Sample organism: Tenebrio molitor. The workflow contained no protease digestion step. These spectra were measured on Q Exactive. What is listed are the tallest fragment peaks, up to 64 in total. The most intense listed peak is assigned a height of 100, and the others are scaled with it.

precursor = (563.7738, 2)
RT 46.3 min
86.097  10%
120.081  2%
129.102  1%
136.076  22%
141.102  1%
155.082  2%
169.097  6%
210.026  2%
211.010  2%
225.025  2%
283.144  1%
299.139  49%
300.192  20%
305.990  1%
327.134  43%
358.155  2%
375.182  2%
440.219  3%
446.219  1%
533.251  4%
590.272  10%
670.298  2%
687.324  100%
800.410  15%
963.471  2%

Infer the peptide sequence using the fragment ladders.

The neutral mass calculated from the precursor m/z 563.7738 and charge 2+ is 1125.533 Da.

y ladder (C-terminus first), start = water + proton (19.018):
y(n) 375.182: +356.164 = a gap of unknown composition
y(n) 446.219: +71.037 = A
y(n) 533.251: +87.032 = S
y(n) 590.272: +57.021 = G
y(n) 687.324: +97.052 = P
y(n) 800.410: +113.086 = L/I
y(n) 963.471: +163.061 = Y
From the last y ion to the intact peptide (MH+): 163.07 = Y

In the b series, reading runs from the N-terminus and begins at a proton (1.007):
b2 327.134: +326.127 = tentatively Y + Y
b3 440.219: +113.085 = L/I

Result: YYLPGSA<356.164>, incomplete where a mass is shown. Leu and Ile weigh the same, so both are written L.

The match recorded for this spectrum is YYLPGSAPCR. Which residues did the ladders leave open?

- PCR: calculated 356.163, observed 356.164
Whole peptide: calculated 1125.528 Da, measured 1125.533.

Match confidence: confident
Fragment ions: 687.324 [y7+], 299.139 [a2+], 327.134 [b2+], 136.076 [imm(Y)], 800.410 [y8+], 86.097 [imm(L/I)], 590.272 [y6+], 169.097 [int(AP)], 533.251 [y5+], 440.219 [b3+], 375.182 [y3+], 963.471 [y9+], 670.298 [y7-NH3+], 358.155 [y3-NH3+], 155.082 [int(PG)], 446.219 [y4+], 141.102 [int(AP-CO)]